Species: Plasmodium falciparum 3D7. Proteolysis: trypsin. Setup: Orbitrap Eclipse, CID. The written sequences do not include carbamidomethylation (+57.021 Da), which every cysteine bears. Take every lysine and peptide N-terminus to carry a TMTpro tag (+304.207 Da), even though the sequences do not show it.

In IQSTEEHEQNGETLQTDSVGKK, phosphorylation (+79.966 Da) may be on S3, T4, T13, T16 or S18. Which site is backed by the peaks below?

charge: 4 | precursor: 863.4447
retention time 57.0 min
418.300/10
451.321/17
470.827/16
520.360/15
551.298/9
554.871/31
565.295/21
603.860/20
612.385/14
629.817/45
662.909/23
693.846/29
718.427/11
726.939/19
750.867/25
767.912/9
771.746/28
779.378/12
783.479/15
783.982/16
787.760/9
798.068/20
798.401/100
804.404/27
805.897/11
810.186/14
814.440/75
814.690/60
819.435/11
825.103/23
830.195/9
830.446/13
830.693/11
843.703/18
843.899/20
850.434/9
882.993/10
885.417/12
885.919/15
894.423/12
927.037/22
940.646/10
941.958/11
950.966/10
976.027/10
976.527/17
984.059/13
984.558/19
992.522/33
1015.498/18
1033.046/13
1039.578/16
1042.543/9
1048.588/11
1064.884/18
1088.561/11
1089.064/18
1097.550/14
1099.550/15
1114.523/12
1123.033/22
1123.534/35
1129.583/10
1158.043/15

Ion(s) y5^2+ at 603.860 and b17^2+ at 1123.033: match for S18, no match for T16. The ions y5^2+ at 603.860, b13^2+ at 894.423 and b17^2+ at 1123.033 fit S18 and not T13. On the basis of b8^2+ at 629.817, b9^2+ at 693.846 and b6 at 992.522, the site that fits is S18, not T4. The residue carrying it is S18: IQSTEEHEQNGETLQTDS[Phospho]VGKK.

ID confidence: 99%
Fragment assignments: 418.300 [b1], 451.321 [y1], 470.827 [y3^2+], 520.360 [y4^2+], 554.871 [y5-98^2+], 565.295 [b7^2+], 603.860 [y5^2+], 612.385 [y6-98^2+], 629.817 [b8^2+], 662.909 [y7-98^2+], 693.846 [b9^2+], 726.939 [y8-98^2+], 750.867 [b10^2+], 779.378 [b11^2+], 783.479 [y9-98^2+], 783.982 [y9-98^2+ isotope], 843.899 [b12^2+], 882.993 [y10^2+], 885.417 [b13-18^2+], 885.919 [b13-17^2+], 894.423 [b13^2+], 927.037 [y12-98^2+], 940.646 [y3], 941.958 [b14-18^2+], 950.966 [b14^2+], 976.027 [y12^2+], 976.527 [y12^2+ isotope], 984.059 [y13-98^2+], 984.558 [y13-98^2+ isotope], 992.522 [b6], 1033.046 [y13^2+], 1088.561 [y14-17^2+], 1089.064 [y14-17^2+ isotope], 1114.523 [b17-17^2+], 1123.033 [b17^2+], 1123.534 [b17^2+ isotope], 1129.583 [b7]